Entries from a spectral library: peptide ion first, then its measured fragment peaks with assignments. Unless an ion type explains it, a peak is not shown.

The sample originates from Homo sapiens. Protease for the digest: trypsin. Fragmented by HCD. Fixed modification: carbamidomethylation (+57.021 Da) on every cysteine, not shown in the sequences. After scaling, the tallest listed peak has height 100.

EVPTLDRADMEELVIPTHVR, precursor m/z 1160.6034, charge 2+
110.072 | 2 "immonium H"
175.119 | 13 "y1"
201.123 | 2 "a2"
274.186 | 2 "y2"
411.245 | 2 "y3"
592.322 | 8 "y5-17"
609.346 | 20 "y5"
722.428 | 7 "y6"
811.437 | 2 "b7"
833.442 | 39 "y14^2"
882.455 | 3 "b8"
934.584 | 9 "y8"
997.492 | 24 "b9"
1038.022 | 3 "y18-17^2"
1046.558 | 6 "y18^2"
1063.626 | 7 "y9"
1073.556 | 2 "b19^2"
1096.080 | 15 "y19^2"
1151.597 | 100 "precursor-18^2"
1192.676 | 4 "y10"
1257.592 | 4 "b11"
1323.698 | 22 "y11"
1386.621 | 3 "b12"
1509.770 | 3 "y13"
1711.859 | 8 "b15"
Reliability: 0.99